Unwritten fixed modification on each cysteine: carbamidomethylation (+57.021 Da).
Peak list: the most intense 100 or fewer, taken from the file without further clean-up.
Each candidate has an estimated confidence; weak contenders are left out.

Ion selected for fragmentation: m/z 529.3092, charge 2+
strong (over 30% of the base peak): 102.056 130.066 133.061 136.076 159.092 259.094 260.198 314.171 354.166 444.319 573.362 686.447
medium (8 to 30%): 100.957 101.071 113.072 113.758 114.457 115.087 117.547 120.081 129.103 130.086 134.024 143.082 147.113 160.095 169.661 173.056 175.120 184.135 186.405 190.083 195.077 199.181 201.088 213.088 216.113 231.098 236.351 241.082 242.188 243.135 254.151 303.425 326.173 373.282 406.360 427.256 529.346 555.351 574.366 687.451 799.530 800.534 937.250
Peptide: EELLEALLK
Est. probability: 99%
Mods: none
Chemical formula: C48H84N10O16
Calculated monoisotopic mass: 1056.6067 Da
Error: -2.7 ppm
Explained intensity: 50%
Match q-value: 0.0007
Protein match: Protein translocase subunit SecA 1 (secA1, P9WGP5)
Location: 733-741
Organism: Mycobacterium tuberculosis
Precursor neutral mass: 1056.604 Da
Explained peaks:
a1: 102.056
y1-H2O: 129.103
y1-NH3: 130.086
y1: 147.113
a2: 231.098
b2-H2O: 241.082
y2-H2O: 242.188
b2: 259.094
y2: 260.198
int LEA: 314.171
b3-H2O: 354.166
y3: 373.282
int LLEA: 427.256
y4: 444.319
y5-H2O: 555.351
y5: 573.362
y5 isotope: 574.366
y6: 686.447
y6 isotope: 687.451
y7: 799.530
y7 isotope: 800.534

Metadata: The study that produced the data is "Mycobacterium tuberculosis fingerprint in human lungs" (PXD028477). The study's record names Homo sapiens and Mycobacterium tuberculosis H37Rv. Experimental condition: material: exhaled breath condensate; extract: total protein, trypsin digest. The protease used was trypsin. Instrument of acquisition: Q Exactive HF-X.